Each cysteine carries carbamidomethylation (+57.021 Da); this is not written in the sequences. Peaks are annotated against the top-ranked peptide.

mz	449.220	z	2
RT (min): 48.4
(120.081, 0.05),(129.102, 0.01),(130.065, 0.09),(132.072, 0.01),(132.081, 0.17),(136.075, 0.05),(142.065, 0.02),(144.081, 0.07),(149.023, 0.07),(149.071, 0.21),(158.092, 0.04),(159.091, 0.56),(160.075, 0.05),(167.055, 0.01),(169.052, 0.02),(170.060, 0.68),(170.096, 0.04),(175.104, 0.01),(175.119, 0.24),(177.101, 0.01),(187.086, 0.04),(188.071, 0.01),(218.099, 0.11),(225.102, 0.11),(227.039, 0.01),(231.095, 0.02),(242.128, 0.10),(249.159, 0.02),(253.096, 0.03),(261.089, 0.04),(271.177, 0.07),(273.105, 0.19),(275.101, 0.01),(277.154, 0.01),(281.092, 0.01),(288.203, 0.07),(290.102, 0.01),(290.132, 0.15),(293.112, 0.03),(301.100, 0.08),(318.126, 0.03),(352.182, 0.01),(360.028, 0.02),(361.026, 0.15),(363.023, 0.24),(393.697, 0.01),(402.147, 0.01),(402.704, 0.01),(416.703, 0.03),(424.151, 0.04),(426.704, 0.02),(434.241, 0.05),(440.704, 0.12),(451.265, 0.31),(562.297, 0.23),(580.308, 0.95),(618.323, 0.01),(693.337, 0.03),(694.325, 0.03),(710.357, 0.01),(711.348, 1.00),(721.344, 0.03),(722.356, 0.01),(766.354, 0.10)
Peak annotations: 175.119 = y_1 | 288.203 = y_2 | 451.265 = y_3 | 580.308 = y_4 | 711.348 = y_5 | 318.126 = b_2 | 158.092 = y_1-NH3 | 271.177 = y_2-NH3 | 434.241 = y_3-NH3 | 562.297 = y_4-H2O | 694.325 = y_5-NH3 | 290.132 = a_2 | 440.704 = p-NH3 2+ | 249.159 = YL-CO internal | 261.089 = MQ[Deamidated] internal | 277.154 = YL internal | 293.112 = Q[Deamidated]Y internal | 424.151 = MQ[Deamidated]Y internal | 136.075 = imm Y | 159.091 = imm W
Likeliest peptide: WMQ[Deamidated]YLR
Confidence: near certain, 99%
Chemical formula: C42H60N10O10S | Theoretical neutral mass: 896.4215 Da | Share of listed intensity explained: 58%

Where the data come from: Organism of origin: Homo sapiens. Protein cleavage by trypsin. For these spectra the fragmentation method was HCD.